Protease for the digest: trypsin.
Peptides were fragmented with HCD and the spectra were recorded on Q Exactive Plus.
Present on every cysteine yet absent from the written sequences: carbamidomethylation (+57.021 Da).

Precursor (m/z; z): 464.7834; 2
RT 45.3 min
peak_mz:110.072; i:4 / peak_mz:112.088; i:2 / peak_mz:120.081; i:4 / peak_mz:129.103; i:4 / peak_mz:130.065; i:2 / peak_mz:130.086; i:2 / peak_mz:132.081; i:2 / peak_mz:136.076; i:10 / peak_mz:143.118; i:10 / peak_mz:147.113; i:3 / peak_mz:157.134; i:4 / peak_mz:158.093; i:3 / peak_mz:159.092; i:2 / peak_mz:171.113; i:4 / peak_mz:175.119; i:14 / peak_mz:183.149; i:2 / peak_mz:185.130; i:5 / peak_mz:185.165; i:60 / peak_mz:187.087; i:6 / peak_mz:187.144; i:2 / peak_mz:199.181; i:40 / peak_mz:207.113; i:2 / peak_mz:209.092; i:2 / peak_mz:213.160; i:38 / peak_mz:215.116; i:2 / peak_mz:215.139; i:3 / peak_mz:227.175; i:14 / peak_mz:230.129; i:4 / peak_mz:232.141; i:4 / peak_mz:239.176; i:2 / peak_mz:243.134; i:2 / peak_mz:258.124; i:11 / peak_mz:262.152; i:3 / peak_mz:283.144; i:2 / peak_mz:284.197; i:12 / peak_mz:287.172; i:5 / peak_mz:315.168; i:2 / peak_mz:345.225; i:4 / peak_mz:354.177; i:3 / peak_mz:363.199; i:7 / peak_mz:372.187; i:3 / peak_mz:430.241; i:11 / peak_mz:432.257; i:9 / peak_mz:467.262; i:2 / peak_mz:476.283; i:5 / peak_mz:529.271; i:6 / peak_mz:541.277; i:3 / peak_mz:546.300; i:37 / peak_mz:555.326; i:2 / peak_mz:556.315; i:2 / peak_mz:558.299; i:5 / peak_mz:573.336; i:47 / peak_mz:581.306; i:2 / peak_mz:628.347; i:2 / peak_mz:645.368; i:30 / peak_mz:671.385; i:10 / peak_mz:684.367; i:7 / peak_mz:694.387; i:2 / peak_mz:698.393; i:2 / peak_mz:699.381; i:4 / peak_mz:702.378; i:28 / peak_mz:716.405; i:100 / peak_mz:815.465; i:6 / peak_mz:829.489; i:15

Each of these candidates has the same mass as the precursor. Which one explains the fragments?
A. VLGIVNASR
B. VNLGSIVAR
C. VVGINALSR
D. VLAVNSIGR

D, which is VLAVNSIGR. Ion types: b and y; matched: 6 for A, 3 for B, 3 for C and 10 for D.

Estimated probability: 0.99
Interpreted peaks:
ion	m/z
y7	716.41
a2	185.17
b2	213.16
y5	546.30
y6	645.37
y8	829.49
y1	175.12
b3	284.20
AV-CO internal	143.12
y4	432.26
y5-NH3	529.27
LA internal	185.13
y7-NH3	699.38
y2	232.14
LA-CO internal	157.13
AV internal	171.11
y3	345.23
AVNS internal	372.19
y1-NH3	158.09
y2-NH3	215.12
y6-NH3	628.35
imm(R-NH3)	112.09
y7-H2O	698.39
NSI internal	315.17